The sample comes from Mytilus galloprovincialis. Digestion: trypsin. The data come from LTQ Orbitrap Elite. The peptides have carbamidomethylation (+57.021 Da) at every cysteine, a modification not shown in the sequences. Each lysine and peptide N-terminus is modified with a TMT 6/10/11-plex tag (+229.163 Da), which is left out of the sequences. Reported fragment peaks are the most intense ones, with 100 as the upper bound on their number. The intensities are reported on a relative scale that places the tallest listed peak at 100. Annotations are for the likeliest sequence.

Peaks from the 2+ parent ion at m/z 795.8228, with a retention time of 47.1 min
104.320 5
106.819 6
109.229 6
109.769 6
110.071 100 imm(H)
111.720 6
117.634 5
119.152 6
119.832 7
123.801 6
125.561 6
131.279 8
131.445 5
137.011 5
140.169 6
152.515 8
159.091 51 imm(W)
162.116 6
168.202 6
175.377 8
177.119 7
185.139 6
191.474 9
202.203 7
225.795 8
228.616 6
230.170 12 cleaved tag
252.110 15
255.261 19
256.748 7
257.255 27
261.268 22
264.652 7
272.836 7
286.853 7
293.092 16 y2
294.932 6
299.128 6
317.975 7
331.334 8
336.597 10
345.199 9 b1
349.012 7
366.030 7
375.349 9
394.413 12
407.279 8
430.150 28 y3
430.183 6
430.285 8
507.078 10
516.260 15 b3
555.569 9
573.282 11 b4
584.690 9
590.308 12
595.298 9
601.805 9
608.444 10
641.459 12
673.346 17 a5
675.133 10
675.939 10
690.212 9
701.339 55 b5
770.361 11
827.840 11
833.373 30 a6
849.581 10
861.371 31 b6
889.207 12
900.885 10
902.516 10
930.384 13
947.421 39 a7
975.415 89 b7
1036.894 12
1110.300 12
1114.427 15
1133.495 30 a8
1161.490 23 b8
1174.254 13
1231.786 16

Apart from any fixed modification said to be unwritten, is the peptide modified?
The answer is no.

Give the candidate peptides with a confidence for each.
#1 DGNGQCNWHNC: firm